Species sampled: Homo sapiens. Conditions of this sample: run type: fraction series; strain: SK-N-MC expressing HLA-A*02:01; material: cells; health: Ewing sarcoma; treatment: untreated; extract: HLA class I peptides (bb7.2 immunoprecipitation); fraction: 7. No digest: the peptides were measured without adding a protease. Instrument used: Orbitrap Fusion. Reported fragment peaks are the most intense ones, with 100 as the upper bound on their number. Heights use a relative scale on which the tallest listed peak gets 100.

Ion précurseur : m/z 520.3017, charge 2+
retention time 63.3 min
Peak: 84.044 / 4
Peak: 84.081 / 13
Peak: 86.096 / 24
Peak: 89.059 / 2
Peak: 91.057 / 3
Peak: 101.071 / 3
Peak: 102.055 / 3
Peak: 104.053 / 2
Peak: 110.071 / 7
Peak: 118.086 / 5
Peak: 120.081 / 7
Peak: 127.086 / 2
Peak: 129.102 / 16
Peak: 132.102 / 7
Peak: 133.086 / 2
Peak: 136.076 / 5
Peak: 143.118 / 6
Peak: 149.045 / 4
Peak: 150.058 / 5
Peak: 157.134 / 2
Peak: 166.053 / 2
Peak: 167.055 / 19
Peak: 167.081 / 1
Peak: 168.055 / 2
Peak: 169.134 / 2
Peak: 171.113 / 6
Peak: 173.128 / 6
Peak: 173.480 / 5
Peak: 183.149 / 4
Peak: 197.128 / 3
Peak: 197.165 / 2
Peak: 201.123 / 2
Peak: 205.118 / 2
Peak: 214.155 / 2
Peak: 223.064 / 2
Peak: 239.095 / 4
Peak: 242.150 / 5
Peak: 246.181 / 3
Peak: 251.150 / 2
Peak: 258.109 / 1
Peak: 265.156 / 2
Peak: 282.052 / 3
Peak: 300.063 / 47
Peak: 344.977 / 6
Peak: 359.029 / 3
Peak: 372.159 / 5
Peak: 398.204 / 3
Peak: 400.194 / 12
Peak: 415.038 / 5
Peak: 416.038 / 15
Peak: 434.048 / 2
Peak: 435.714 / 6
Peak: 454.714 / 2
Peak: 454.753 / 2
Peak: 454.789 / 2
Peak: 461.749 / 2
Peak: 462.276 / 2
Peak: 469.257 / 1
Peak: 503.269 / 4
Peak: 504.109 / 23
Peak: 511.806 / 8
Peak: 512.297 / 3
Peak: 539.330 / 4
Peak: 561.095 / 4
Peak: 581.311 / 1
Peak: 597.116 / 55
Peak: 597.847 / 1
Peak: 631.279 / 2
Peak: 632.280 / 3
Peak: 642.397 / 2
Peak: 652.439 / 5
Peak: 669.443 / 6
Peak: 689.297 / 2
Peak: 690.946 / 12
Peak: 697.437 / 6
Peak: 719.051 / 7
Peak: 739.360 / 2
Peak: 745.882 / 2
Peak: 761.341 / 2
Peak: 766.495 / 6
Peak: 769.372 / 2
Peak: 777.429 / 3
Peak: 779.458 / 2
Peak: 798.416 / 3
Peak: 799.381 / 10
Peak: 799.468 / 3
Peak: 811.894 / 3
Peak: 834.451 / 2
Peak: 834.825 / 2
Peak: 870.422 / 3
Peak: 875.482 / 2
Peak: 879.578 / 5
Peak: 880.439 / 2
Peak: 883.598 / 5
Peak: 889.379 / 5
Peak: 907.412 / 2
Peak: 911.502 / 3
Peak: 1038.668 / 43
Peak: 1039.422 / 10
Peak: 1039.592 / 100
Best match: KLWTIHEL
Confidence: probable
Not ruled out: none in contention
Monoisotopic mass: 1038.5862 Da; Share of listed intensity explained: 25%; Source protein: Coiled-coil domain-containing protein 107 (CCDC107, Q8WV48); Measured neutral mass: 1038.589 Da
Peak identities: {"84.044": "E-18 immonium", "84.081": "K-17 immonium", "86.096": "L/I immonium", "102.055": "E immonium", "110.071": "H immonium", "132.102": "y1", "398.204": "y3", "454.753": "b7^2", "642.397": "b5", "779.458": "b6", "798.416": "y6", "911.502": "y7", "1039.592": "precursor"}